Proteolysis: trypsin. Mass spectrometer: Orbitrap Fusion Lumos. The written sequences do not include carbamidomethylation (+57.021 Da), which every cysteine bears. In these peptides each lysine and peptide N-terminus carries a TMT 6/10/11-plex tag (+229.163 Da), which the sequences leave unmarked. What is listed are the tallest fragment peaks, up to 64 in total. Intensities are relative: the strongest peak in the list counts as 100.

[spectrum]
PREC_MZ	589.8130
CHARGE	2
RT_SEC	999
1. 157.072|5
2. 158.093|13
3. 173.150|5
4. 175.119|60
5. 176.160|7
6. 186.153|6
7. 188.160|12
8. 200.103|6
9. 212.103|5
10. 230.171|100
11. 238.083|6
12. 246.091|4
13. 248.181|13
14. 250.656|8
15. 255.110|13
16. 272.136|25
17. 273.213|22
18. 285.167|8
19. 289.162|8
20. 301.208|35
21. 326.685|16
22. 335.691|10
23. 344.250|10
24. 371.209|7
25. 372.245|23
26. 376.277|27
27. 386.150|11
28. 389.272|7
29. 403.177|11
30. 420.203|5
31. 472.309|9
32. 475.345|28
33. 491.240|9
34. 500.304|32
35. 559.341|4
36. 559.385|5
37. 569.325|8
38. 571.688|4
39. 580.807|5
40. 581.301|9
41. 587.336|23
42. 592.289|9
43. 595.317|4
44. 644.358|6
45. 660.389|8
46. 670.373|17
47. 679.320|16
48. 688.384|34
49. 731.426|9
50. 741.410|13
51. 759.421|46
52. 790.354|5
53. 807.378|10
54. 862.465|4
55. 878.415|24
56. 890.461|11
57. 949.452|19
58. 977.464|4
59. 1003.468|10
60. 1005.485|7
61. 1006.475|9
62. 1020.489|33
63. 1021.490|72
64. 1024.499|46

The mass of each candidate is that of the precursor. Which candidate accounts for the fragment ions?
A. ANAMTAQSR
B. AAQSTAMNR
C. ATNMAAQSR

Best fit: B
The b and y ions that match come to 3 for A, 15 for B and 3 for C.

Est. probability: 0.99
Ions assigned: 175.119 is y1, 289.162 is y2, 420.203 is y3, 491.240 is y4, 592.289 is y5, 679.320 is y6, 807.378 is y7, 878.415 is y8, 301.208 is b1, 372.245 is b2, 500.304 is b3, 587.336 is b4, 688.384 is b5, 759.421 is b6, 890.461 is b7, 158.093 is y1-NH3, 272.136 is y2-NH3, 403.177 is y3-NH3, 790.354 is y7-NH3, 569.325 is b4-H2O, 670.373 is b5-H2O, 741.410 is b6-H2O, 273.213 is a1, 344.250 is a2, 472.309 is a3, 559.341 is a4, 660.389 is a5, 731.426 is a6, 862.465 is a7, 580.807 is parent-H2O^2, 581.301 is parent-NH3^2, 200.103 is int. AQ, 246.091 is int. MN, 230.171 is whole tag